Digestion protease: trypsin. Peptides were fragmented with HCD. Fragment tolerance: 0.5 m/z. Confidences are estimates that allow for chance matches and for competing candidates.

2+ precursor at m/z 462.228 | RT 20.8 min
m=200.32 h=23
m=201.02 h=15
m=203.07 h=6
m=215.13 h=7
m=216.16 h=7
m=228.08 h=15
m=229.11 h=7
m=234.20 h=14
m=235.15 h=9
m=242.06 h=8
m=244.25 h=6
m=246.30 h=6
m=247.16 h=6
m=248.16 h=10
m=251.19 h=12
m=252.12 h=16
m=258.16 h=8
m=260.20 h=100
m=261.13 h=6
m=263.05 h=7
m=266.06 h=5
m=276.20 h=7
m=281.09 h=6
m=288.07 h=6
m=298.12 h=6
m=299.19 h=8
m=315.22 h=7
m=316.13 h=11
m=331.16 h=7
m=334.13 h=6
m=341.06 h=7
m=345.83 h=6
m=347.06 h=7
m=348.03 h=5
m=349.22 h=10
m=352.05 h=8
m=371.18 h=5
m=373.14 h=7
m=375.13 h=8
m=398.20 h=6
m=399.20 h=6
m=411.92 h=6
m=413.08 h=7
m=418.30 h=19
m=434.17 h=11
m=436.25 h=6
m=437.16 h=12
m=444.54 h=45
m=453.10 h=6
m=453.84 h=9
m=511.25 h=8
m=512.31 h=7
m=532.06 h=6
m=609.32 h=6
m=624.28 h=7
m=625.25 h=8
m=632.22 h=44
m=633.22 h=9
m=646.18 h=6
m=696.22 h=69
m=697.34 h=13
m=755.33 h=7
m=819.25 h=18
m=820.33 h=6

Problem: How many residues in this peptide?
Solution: It has 8 residues.

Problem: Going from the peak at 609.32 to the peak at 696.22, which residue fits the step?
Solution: Between the peaks lies a gap of 86.90, matching serine (S), for which the residue mass is 87.03.

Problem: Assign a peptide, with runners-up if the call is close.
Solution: NISM[Oxidation]SDLK [90%]

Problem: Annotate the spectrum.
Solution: b2 228.08 | y2 260.20 | b3-NH3 298.12 | b3 315.22 | y3 375.13 | a4 434.17 | b5-NH3 532.06 | y5 609.32 | b6-H2O 646.18 | y6 696.22 | y6 M+1 697.34

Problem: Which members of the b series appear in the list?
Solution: b2 and b3.

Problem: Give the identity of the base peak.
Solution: m/z 260.20 is assigned as y2, that is, the last 2 residues (LK), charge 1+.

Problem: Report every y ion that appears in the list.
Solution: y2, y3, y5 and y6.